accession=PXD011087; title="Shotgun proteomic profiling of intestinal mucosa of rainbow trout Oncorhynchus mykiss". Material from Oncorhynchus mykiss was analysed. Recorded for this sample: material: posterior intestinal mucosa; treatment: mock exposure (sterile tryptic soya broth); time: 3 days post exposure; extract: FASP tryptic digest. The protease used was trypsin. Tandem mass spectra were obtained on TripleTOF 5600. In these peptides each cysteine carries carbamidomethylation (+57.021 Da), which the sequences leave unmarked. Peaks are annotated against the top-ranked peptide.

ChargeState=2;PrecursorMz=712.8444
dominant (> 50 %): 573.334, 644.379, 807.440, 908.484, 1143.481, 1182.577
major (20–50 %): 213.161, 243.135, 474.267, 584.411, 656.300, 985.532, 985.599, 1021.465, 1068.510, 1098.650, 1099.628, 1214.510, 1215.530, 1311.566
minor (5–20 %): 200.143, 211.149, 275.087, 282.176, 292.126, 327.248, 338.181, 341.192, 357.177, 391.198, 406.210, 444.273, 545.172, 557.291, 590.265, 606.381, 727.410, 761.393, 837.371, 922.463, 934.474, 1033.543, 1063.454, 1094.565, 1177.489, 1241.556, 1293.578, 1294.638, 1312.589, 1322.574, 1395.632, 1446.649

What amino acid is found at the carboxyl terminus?
The residue is arginine (R).

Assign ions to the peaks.
b2: 243.135
b3: 357.177
y4: 474.267
y5: 573.334
y6: 644.379
y11^2: 656.300
y7: 807.440
y8: 908.484
b9-NH3: 1063.454
y9: 1068.510
y10: 1182.577
y11-H2O: 1293.578

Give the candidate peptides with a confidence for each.
LENCTYAVELGR
Est. probability: 0.99